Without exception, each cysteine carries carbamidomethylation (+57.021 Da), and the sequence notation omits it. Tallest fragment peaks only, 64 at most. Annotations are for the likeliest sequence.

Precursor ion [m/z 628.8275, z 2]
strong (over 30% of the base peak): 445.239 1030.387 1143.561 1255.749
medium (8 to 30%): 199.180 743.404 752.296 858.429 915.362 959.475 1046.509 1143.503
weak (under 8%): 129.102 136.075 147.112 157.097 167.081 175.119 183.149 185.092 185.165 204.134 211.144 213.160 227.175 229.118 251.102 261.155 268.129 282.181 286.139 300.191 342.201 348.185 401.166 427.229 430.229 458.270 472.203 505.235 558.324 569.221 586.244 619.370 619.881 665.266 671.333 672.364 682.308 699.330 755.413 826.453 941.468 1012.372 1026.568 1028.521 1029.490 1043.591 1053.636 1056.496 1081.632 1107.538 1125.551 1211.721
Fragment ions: [(147.112, "y1+"), (204.134, "y2+"), (261.155, "y3+"), (348.185, "y4+"), (445.239, "y5+"), (558.324, "y6+"), (672.364, "y7+"), (743.404, "y8+"), (858.429, "y9+"), (959.475, "y10+"), (1046.509, "y11+"), (1143.561, "y12+"), (211.144, "b2+"), (699.330, "b7+"), (129.102, "y1-H2O+"), (427.229, "y5-H2O+"), (941.468, "y10-H2O+"), (1029.490, "y11-NH3+"), (1125.551, "y12-H2O+"), (682.308, "b7-NH3+"), (183.149, "a2+"), (671.333, "a7+"), (268.129, "int(PST-H2O)"), (286.139, "int(PST)"), (401.166, "int(PSTD)"), (472.203, "int(PSTDA)"), (586.244, "int(PSTDAN)")]
Possible identities:
#1 IPSTDANLPSGGK 0.99
Modified residues: none; Molecular formula: C53H89N15O20; Theoretical neutral mass: 1255.6408 Da; Error: -0.3 ppm; Intensity explained: 39%; Backbone bonds with an ion: 12 of 12; Observed mass: 1255.640 Da

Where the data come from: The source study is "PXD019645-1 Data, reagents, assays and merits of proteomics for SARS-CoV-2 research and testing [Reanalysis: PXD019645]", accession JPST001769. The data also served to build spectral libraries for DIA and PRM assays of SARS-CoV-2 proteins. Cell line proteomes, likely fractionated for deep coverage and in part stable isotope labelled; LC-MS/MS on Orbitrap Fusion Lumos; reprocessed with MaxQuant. The proteins had been digested by trypsin. Mass spectrometer: Orbitrap Fusion Lumos.